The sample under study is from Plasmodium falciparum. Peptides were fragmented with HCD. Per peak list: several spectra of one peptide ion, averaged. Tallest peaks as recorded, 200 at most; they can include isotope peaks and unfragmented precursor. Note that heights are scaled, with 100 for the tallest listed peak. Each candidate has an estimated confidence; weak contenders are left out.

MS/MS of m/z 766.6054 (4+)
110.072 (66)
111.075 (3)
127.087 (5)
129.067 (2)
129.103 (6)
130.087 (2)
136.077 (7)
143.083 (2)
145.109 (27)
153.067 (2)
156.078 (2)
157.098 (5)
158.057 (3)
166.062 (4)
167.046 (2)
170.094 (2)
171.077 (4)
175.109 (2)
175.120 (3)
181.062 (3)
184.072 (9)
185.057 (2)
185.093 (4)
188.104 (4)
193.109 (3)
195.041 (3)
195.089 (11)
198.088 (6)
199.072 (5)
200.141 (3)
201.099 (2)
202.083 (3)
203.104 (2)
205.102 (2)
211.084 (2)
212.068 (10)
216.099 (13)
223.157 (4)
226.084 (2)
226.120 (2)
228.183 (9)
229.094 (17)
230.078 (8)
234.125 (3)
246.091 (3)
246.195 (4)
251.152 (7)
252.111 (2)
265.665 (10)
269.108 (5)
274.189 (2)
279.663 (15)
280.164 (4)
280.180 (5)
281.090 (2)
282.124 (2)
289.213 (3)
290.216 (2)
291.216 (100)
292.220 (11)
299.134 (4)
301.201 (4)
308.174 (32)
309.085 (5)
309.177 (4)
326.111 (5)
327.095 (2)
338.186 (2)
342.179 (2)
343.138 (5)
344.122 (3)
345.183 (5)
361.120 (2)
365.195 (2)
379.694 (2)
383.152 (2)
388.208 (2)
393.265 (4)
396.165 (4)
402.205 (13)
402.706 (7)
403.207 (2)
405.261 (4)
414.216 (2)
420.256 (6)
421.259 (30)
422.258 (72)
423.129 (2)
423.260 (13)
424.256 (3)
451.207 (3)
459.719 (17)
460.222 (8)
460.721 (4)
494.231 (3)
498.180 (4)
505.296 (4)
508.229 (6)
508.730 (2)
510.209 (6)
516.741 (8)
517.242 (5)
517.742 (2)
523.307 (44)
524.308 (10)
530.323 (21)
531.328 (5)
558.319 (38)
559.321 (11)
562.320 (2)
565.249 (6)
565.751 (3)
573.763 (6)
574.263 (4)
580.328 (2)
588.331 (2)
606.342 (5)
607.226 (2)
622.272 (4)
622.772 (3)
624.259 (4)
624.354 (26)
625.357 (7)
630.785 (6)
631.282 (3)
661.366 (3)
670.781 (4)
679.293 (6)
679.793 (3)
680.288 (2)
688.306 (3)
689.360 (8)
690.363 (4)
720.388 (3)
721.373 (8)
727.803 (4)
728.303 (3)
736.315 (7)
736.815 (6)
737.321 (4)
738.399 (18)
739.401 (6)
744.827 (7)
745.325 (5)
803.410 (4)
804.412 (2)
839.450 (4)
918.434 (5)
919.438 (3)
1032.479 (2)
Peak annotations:
y1 291.216
y2 422.258
y3 523.307
y4 624.354
y5 738.399
y6 839.450
b1 308.174
b2 421.259
b3 558.319
b3^2+ 279.663
b4 689.360
b4^2+ 345.183
b5 803.410
b5^2+ 402.205
b6 918.434
b6^2+ 459.719
b7 1032.479
b7^2+ 516.741
b8^2+ 573.763
b9^2+ 630.785
b11^2+ 744.827
y1-NH3 274.189
y3-H2O 505.296
y4-H2O 606.342
y5-H2O 720.388
y5-NH3 721.373
b6-NH3^2+ 451.207
b7-NH3^2+ 508.229
b8-NH3^2+ 565.249
b9-NH3^2+ 622.272
b10-NH3^2+ 679.293
b11-NH3^2+ 736.315
a1 280.180
a2 393.265
a3 530.323
a4 661.366
int(TT-CO) 175.109
int(SN-H2O) 184.072
int(TT-H2O) 185.093
int(NT-CO) 188.104
int(HG) 195.089
int(NT-H2O) 198.088
int(NN-CO) 201.099
int(SN) 202.083
int(TT) 203.104
int(NT) 216.099
int(IH-CO) 223.157
int(NN) 229.094
int(ND) 230.078
int(MN) 246.091
int(IH) 251.152
int(HM) 269.108
int(HGS) 282.124
int(NNI) 342.179
int(NNN) 343.138
int(NDN) 344.122
int(MND) 361.120
int(NIH) 365.195
int(HMN) 383.152
int(HGSN) 396.165
int(HMND) 498.180
imm H 110.072
imm Y 136.077
intact tag 145.109
imm H iso1 111.075
b3^2+ iso1 280.164
y1 iso1 292.220
b1 iso1 309.177
b5^2+ iso1 402.706
b5^2+ iso2 403.207
y2 iso1 423.260
y2 iso2 424.256
b6^2+ iso1 460.222
b6^2+ iso2 460.721
b7-NH3^2+ iso1 508.730
b7^2+ iso1 517.242
b7^2+ iso2 517.742
y3 iso1 524.308
a3 iso1 531.328
b3 iso1 559.321
b8-NH3^2+ iso1 565.751
b8^2+ iso1 574.263
b9-NH3^2+ iso1 622.772
y4 iso1 625.357
b9^2+ iso1 631.282
b10-NH3^2+ iso1 679.793
b10-NH3^2+ iso2 680.288
b4 iso1 690.363
b11-NH3^2+ iso1 736.815
b11-NH3^2+ iso2 737.321
y5 iso1 739.401
b11^2+ iso1 745.325
b5 iso1 804.412
b6 iso1 919.438
Candidate peptides:
- [iTRAQ4plex]-YIHMNDNNNNNIHGSNNNTNTTMK[iTRAQ4plex] (99%)
Mods: an iTRAQ 4-plex tag on the N-terminus and an iTRAQ 4-plex tag on K24
Monoisotopic mass: 3062.3926 Da
Matched intensity: 83%
Cleavages seen: 16 of 23
Order not shown by the fragments: I12-N18